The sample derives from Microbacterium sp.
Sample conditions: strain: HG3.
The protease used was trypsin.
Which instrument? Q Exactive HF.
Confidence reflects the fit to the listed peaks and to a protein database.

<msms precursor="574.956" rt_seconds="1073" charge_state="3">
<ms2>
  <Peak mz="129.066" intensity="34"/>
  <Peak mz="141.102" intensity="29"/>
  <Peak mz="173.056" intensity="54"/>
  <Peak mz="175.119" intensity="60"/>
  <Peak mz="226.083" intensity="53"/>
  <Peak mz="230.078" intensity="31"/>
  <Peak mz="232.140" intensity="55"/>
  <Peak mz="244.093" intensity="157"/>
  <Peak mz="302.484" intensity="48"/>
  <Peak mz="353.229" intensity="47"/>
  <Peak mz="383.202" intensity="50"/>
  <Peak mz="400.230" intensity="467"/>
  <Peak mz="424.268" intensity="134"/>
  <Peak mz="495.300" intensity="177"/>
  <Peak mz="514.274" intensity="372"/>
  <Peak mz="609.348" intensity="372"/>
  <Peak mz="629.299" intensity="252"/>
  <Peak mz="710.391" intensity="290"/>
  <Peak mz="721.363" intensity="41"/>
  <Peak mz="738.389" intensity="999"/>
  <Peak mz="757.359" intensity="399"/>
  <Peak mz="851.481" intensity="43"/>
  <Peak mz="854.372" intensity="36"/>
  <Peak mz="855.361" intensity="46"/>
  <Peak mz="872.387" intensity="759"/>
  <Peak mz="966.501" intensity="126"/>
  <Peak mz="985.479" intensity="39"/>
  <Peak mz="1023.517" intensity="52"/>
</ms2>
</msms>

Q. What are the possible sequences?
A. RPVAANEIDGADNPAGR
How sure: secure, 99%
Lower-ranked matches: none

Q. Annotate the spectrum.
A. int(GA) at 129.066; int(DG) at 173.056; y(1) at 175.119; int(NE-H2O) at 226.083; int(DN) at 230.078; y(2) at 232.140; int(NE) at 244.093; b(3) at 353.229; y(4)-NH3 at 383.202; y(4) at 400.230; b(4) at 424.268; b(5) at 495.300; y(5) at 514.274; b(6) at 609.348; y(6) at 629.299; a(7) at 710.391; b(7)-NH3 at 721.363; b(7) at 738.389; y(8) at 757.359; b(8) at 851.481; y(9)-H2O at 854.372; y(9)-NH3 at 855.361; y(9) at 872.387; b(9) at 966.501; y(10) at 985.479; b(10) at 1023.517